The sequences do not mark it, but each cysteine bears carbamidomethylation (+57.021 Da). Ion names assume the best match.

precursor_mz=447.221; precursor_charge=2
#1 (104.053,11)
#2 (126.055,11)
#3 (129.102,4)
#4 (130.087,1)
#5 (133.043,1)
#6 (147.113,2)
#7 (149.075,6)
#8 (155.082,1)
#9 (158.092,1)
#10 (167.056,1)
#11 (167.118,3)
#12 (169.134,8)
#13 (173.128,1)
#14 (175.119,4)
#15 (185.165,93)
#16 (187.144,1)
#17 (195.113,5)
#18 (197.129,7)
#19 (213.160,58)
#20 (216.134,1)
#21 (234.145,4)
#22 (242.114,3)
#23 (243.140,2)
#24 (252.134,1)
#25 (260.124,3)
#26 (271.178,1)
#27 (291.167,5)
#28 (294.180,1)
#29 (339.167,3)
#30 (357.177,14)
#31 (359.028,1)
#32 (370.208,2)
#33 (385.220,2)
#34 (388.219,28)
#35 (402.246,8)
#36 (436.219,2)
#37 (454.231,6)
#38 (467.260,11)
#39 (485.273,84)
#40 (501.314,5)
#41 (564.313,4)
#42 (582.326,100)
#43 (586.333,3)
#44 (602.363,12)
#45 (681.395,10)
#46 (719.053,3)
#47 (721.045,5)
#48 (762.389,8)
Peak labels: {"y1 +R": 175.119, "y4 +GGI": 402.246, "y5 +V": 501.314, "y6 +T": 602.363, "y7 +C": 762.389, "y1-NH3": 158.092, "y2-NH3": 271.178, "y4-NH3": 385.220, "M immonium": 104.053, "C(cam) immonium": 133.043}
Putative peptide: MCTVGGIR
Confidence: 0.90
Mods: only the fixed ones | Elemental formula: C35H64N12O11S2 | Intensity explained: 10% | Bonds covered: 5 of 7 | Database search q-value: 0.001 | Observed mass: 892.427 Da
Further peaks fit a co-eluting peptide: VIVPPPGSK (2+, m/z 447.28): y1 147.113, b2 213.160, y2 234.145, y3 291.167, y4 388.219, y5 485.273, y6 582.326, y7 681.395

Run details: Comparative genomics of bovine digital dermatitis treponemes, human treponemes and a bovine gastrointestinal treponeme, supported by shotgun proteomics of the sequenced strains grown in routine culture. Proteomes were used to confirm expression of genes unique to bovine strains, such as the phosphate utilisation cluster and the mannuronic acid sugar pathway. Experimental condition: organism: Treponema pedis; material: cell pellet. Digestion protease: trypsin. Measured on Q Exactive.